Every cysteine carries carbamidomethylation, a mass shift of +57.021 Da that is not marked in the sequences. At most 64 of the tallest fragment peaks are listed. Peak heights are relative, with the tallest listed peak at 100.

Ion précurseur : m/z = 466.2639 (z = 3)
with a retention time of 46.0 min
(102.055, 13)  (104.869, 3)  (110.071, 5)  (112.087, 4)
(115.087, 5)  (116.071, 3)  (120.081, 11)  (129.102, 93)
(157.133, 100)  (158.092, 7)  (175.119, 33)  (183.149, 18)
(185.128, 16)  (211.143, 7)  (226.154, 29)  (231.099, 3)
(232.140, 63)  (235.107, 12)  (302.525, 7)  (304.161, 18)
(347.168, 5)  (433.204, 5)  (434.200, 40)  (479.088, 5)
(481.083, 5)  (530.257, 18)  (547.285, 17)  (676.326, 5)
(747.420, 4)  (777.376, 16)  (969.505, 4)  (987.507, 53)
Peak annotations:
- E immonium, 102.055
- R-NH3 immonium, 112.087
- a2+, 157.133
- y1-NH3+, 158.092
- y1+, 175.119
- int(LP-CO), 183.149
- b2+, 185.128
- int(LP), 211.143
- int(PK), 226.154
- int(TE), 231.099
- y2+, 232.140
- y3+, 347.168
- y4+, 434.200
- y5-NH3+, 530.257
- y5+, 547.285
- y6+, 676.326
- y7+, 777.376
- y9-H2O+, 969.505
- y9+, 987.507
Candidate: ALPKPLTELSDGR, confident
Theoretical neutral mass: 1395.7722 Da
Precursor error: -1.7 ppm
Matched intensity: 72%
Cleavages seen: 9 of 12
Observed mass: 1395.770 Da
Order not shown by the fragments: A1-L2, P3-K4, P5-L6

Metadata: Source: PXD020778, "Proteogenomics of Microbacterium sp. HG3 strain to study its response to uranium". Sample source (organism): Microbacterium sp. Proteins were separated by SDS-PAGE, gel bands were excised and digested with trypsin, and peptides were analysed by nanoLC-MS/MS with a 180-min gradient on a Q Exactive HF. Sample conditions: strain: HG3. Cleaved with trypsin. The instrument in this experiment was Q Exactive HF.